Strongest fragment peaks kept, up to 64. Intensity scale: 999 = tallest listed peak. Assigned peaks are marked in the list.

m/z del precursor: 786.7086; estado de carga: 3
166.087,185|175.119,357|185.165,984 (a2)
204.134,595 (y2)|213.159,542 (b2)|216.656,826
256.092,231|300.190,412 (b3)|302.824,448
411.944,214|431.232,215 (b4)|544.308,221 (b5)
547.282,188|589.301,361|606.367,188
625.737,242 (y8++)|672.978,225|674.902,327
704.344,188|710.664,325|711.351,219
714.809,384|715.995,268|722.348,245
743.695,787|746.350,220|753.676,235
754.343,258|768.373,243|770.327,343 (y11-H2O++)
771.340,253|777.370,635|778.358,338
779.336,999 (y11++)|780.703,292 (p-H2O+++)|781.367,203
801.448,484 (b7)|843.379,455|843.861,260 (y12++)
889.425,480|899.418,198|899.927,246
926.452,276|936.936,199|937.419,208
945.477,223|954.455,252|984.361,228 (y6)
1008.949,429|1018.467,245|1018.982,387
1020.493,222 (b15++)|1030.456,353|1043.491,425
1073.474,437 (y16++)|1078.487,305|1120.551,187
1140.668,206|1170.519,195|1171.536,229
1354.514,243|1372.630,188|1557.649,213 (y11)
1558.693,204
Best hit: VLSMLKEPPLHEKC(gsh)EDGK 0.85
Calculated monoisotopic mass: 2357.1065 Da | Matched intensity: 32% | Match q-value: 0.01 | Taxon: Mus musculus | Observed mass: 2357.104 Da | Stretches of unproven order: V1-L2, P8-L10, H11-E12, K13-E15, G17-K18

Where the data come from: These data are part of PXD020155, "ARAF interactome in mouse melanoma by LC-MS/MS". Organism: Mus musculus. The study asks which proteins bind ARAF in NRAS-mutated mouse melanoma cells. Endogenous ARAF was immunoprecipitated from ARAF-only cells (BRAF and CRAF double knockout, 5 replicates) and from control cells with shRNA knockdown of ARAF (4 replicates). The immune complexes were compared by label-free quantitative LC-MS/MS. Recorded for this sample: strain: NRAS-mutated mouse melanoma cells; material: cultured melanoma cells; medium: HAM F-12 with 10% fetal bovine serum; extract: anti-ARAF immunoprecipitation, on-bead tryptic digest. Digestion protease: trypsin. The instrument was Q Exactive HF-X, and the fragmentation method was HCD.